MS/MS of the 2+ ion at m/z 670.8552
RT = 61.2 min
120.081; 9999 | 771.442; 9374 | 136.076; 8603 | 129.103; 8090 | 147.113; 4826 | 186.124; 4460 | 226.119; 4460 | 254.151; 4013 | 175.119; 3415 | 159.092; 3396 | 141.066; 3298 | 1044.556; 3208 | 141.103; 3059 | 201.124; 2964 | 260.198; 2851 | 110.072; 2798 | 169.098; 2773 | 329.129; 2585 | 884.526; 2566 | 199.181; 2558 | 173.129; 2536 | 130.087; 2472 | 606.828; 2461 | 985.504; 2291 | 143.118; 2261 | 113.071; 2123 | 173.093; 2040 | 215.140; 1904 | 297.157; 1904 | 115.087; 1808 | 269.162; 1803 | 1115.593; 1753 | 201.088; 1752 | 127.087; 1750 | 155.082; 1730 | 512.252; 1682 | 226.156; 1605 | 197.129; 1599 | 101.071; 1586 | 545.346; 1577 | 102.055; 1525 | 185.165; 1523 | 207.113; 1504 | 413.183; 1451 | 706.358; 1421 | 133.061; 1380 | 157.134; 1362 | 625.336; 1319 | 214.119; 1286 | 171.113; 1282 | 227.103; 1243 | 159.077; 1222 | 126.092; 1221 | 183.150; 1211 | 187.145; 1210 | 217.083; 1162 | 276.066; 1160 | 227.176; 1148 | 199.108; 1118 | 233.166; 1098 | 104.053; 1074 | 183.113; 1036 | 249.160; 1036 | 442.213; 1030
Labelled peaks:
  147.113 y1 +K
  260.198 y2 +L
  545.346 y4 +WV
  771.442 y6 +PE
  884.526 y7 +L
  1044.556 y8 +C(cam)
  1115.593 y9 +A
  606.828 y10++ +P
  226.119 b3 +AGP
  297.157 b4 +A
  129.103 y1-H2O
  130.087 y1-NH3
  101.071 a2
  269.162 a4
  329.129 PAC(cam) internal
  413.183 PEW internal
  442.213 PAC(cam)L internal
  512.252 PEWV internal
  625.336 PEWVL internal
  102.055 imm E
  159.092 imm W
Candidate peptides:
1) AGPAC(cam)LPEWVLK | confident
Mods: carbamidomethylation on C5
Theoretical neutral mass: 1339.6958 Da
Mass error: +0.0 ppm
Share of listed intensity explained: 39%
Backbone bonds with an ion: 8 of 11
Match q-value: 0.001
Precursor neutral mass: 1339.696 Da
Termini: one end was not made by the enzyme
Residues the ladder does not order: A1-G2, P7-E8, W9-V10

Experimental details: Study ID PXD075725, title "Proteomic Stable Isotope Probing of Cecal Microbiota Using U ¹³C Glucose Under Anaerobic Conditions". Digestion enzyme: trypsin. Instrument: Orbitrap Fusion Lumos; fragmentation: HCD.